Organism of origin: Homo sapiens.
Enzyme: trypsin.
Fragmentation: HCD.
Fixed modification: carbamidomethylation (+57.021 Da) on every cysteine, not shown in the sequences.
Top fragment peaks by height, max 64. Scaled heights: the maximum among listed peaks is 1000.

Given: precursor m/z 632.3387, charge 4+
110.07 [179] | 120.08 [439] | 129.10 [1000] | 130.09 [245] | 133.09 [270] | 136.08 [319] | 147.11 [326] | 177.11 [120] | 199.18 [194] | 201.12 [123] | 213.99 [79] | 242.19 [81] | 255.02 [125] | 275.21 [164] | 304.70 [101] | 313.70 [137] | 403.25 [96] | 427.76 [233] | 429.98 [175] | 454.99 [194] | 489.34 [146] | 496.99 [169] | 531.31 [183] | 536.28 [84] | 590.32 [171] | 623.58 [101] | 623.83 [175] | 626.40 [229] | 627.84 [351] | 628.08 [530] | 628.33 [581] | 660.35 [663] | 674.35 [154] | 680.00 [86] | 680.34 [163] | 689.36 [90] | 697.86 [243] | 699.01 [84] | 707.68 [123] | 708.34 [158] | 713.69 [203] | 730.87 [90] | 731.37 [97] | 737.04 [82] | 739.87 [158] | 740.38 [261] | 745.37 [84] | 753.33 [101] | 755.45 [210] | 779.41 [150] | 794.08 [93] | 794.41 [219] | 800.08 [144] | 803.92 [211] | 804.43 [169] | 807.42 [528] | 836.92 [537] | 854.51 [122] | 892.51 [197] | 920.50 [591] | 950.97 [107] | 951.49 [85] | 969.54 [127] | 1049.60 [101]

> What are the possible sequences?
RVFQEFIKMTNYDVEHTIKK - confident, 99%

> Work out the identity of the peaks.
110.07 Imm-H; 120.08 Imm-F; 129.10 y1-18; 130.09 y1-17; 136.08 Imm-Y; 147.11 y1; 242.19 internal IK; 275.21 y2; 304.70 y5-18^2; 313.70 y5^2; 403.25 b3; 427.76 y7^2; 489.34 y4; 531.31 b4; 536.28 y13^3; 590.32 b9^2; 623.83 y10^2; 626.40 y5; 627.84 parent-18^4; 628.08 parent-17^4; 628.33 parent-17^4 iso1; 660.35 b5; 674.35 y11^2; 680.00 b16^3; 680.34 b16^3 iso1; 689.36 b11-17^2; 697.86 b11^2; 713.69 b17^3; 730.87 y12-18^2; 731.37 y12-17^2; 739.87 y12^2; 740.38 y12^2 iso1; 755.45 y6; 794.08 b19^3; 794.41 b19^3 iso1; 803.92 y13^2; 807.42 b6; 836.92 b13^2; 854.51 y7; 892.51 a7; 920.50 b7; 950.97 b15^2; 969.54 y8

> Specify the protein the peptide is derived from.
Annexin A6 (ANXA6, P08133), residues 561 to 580.

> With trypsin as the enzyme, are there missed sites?
3 altogether: after R1, K8 and K19.

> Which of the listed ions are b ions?
b3, b4, b5, b6, b7, b9, b11, b13, b15, b16, b17 and b19.